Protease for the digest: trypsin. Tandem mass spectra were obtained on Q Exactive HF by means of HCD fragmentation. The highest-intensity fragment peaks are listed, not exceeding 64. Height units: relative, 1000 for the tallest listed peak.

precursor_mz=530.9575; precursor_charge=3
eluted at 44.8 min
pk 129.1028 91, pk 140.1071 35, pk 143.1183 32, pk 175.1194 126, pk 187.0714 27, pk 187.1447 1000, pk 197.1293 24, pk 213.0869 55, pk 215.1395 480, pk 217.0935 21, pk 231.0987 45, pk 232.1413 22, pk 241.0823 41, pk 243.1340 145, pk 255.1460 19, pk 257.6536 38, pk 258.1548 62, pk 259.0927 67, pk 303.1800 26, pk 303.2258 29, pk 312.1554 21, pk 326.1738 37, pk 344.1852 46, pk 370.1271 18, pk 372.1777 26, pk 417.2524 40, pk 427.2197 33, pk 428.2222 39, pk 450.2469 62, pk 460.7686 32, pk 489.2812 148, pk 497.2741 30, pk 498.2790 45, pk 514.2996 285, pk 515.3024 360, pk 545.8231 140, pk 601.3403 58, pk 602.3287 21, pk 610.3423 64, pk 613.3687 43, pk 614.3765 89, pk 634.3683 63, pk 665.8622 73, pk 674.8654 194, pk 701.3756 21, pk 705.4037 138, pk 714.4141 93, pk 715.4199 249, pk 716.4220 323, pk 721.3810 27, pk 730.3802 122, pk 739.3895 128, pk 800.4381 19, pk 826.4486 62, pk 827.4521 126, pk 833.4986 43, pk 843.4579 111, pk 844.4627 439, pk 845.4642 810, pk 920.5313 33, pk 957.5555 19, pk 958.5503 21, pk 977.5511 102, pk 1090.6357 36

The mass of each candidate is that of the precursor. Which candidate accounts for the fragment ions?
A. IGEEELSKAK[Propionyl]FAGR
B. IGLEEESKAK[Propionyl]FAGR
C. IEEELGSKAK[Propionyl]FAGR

Pick C, IEEELGSKAK[Propionyl]FAGR. Matched ions (b and y): 11 for A, 11 for B and 19 for C.

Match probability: 90%
Annotated peaks: [(215.1395, "a2"), (674.8654, "y12++"), (489.2812, "y9++"), (243.1340, "b2"), (545.8231, "y10++"), (705.4037, "y6"), (739.3895, "y13++"), (175.1194, "y1"), (730.3802, "y13-H2O++"), (977.5511, "y9"), (665.8622, "y12-H2O++"), (610.3423, "y11++"), (634.3683, "y5"), (450.2469, "y4"), (601.3403, "y11-H2O++"), (344.1852, "a3"), (833.4986, "y7"), (417.2524, "y7++"), (1090.6357, "y10"), (920.5313, "y8"), (460.7686, "y8++"), (372.1777, "b3"), (303.1800, "y3"), (232.1413, "y2")]